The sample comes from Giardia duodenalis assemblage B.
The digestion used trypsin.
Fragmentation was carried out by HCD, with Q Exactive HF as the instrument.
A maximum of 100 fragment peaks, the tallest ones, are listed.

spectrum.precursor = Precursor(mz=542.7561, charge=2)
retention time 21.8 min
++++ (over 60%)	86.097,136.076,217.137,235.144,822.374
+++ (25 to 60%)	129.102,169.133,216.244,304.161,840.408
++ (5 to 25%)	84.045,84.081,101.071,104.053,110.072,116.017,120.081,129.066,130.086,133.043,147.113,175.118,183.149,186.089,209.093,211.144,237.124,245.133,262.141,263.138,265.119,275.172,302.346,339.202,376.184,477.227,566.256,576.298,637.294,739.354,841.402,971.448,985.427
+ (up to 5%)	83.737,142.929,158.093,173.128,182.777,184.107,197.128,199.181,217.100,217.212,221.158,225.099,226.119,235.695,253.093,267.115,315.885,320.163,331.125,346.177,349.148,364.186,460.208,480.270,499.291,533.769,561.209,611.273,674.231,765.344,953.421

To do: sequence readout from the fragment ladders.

Precursor: m/z 542.7561; charge: 2+; neutral mass: 1083.498 Da.

y-ion ladder, read starting at the C-terminus, from H2O plus a proton (19.018):
y1 175.118: +156.100 = R
y2 304.161: +129.043 = E
y4 566.256: +262.095 = a gap that may be D + F, or M + M (this step gives no order)
y5 637.294: +71.038 = A
y6 765.344: +128.050 = Q
y7 822.374: +57.030 = G
y8 985.427: +163.053 = Y
Taking the last y ion from MH+ leaves 99.08 = V

From a start of one proton (1.007), the b ions read from the N-terminal end:
b2 263.138: +262.131 = a gap that may be V + Y (this step gives no order)
b3 320.163: +57.025 = G

Reading, N- to C-terminus: VYGQA{262.095}ER (unresolved stretches are given as masses).

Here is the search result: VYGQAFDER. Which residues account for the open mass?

262.095 Da is FD, whose residues add up to 262.095.
Its calculated mass is 1083.499 Da, and the precursor gives 1083.498.

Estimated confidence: secure, 99%
Labelled peaks:
84.045  immonium E-H2O
101.071  immonium Q
120.081  immonium F
136.076  immonium Y
158.093  y1-NH3
175.118  y1
235.144  a2
263.138  b2
304.161  y2
320.163  b3
349.148  int. YGQ
566.256  y4
637.294  y5
765.344  y6
822.374  y7
985.427  y8